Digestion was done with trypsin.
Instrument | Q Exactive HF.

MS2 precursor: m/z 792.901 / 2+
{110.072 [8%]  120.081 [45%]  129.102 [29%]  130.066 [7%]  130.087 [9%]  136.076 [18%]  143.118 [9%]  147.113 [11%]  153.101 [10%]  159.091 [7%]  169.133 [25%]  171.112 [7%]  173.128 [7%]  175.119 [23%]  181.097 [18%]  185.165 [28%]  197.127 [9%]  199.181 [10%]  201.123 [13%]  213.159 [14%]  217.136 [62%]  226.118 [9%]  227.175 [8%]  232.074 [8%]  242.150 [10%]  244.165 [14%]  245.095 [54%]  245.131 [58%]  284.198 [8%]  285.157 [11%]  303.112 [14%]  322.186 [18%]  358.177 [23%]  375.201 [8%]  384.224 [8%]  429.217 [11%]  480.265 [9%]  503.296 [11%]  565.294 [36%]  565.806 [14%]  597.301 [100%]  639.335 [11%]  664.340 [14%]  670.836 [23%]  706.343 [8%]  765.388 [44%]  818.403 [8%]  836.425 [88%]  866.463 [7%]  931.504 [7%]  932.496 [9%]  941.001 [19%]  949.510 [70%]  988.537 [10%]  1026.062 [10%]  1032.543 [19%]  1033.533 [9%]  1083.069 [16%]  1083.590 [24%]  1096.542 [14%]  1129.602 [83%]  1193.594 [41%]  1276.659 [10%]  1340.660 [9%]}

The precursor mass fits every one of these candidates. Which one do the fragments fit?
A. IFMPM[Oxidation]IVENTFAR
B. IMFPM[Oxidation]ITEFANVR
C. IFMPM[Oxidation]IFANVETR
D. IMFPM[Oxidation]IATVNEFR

D, IMFPM[Oxidation]IATVNEFR. Matches among the b and y ions: 6 for A, 9 for B, 6 for C and 12 for D.

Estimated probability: 0.99
Interpreted peaks:
175.119,y1
322.186,y2
664.340,y5
765.388,y6
836.425,y7
949.510,y8
1096.542,y9
1193.594,y10
597.301,y10^2+
1340.660,y11
670.836,y11^2+
245.131,b2
931.504,y8-H2O
1032.543,y9-CH4SO
1129.602,y10-CH4SO
1276.659,y11-CH4SO
217.136,a2
173.128,internal TV-CO
201.123,internal TV
245.095,internal PM[Oxidation]
358.177,internal PM[Oxidation]I
429.217,internal PM[Oxidation]IA
120.081,imm(F)